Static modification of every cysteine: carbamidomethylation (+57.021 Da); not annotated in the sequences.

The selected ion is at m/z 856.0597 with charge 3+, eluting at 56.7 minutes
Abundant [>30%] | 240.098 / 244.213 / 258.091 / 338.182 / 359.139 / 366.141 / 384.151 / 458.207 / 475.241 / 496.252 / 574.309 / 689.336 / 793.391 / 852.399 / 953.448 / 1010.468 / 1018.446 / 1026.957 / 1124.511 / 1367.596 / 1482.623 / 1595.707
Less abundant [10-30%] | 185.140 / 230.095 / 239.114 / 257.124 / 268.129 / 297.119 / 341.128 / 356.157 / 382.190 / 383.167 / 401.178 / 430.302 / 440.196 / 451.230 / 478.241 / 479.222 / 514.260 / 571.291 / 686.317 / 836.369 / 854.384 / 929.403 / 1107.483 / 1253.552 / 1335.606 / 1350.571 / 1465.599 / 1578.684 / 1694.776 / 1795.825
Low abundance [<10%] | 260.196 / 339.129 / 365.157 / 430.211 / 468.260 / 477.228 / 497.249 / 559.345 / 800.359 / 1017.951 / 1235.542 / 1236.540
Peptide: QQGSIPCTVIDNENGTYDVHYR 0.99
Modified residues: only the fixed ones | Chemical formula: C108H164N32O39S | Theoretical neutral mass: 2565.1554 Da | Precursor error: +0.7 ppm | Backbone bonds with an ion: 17 of 21 | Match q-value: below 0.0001 | Taxon: Entamoeba histolytica | Neutral mass: 2565.157 Da | Order taken from the database: G3-S4, P6-C7, Y21-R22
Ions assigned:
230.095 int(PC-28)
239.114 b2-18
240.098 b2-17
257.124 b2
258.091 int(PC)
297.119 b3-17
338.182 y2
341.128 int(PCT-18)
359.139 int(PCT)
383.167 b4-18
384.151 b4-17
401.178 b4
458.207 int(SIPC)
475.241 y3
477.228 y7^2+
496.252 b5-18
514.260 b5
571.291 int(PCTVI)
574.309 y4
686.317 int(PCTVID)
689.336 y5
852.399 y6
854.384 b8-18
953.448 y7
1010.468 y8
1017.951 y17-18^2+
1018.446 y17-17^2+
1026.957 y17^2+
1107.483 y9-17
1124.511 y9
1235.542 y10-18
1236.540 y10-18 iso1
1253.552 y10
1350.571 y11-17
1367.596 y11
1465.599 y12-17
1482.623 y12
1578.684 y13-17
1595.707 y13
1694.776 y14
1795.825 y15

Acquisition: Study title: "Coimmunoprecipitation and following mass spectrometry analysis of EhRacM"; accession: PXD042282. Species: Entamoeba histolytica HM-1:IMSS. Sample conditions: strain: HM-1:IMSS; material: trophozoites; genotype: empty vector (pEhEx-HA mock); treatment: DSP crosslinking; medium: BIS medium; extract: anti-HA co-immunoprecipitation eluate. Protease used: trypsin. Acquisition instrument: Orbitrap Fusion Lumos.